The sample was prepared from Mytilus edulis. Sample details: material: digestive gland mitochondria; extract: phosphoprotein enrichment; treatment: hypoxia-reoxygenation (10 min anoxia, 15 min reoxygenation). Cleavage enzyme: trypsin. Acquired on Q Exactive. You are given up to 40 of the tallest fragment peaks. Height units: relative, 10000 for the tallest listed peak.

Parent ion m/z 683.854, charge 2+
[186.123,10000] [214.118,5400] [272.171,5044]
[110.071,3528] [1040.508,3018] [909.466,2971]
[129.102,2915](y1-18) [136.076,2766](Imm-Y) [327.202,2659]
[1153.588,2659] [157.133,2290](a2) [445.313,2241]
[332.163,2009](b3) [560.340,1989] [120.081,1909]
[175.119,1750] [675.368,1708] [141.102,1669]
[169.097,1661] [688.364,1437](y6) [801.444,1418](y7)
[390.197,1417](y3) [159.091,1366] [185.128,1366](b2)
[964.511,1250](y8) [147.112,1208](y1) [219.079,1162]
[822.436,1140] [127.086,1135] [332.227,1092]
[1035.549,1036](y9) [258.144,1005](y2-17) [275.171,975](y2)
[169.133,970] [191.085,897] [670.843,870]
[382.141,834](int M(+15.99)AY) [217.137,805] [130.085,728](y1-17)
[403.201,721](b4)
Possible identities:
* AIM(+15.99)AYLNAIDQK	0.99
Elemental formula: C60H99N15O19S | Calculated monoisotopic mass: 1365.6962 Da | Intensity explained: 29% | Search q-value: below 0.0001 | Neutral mass: 1365.693 Da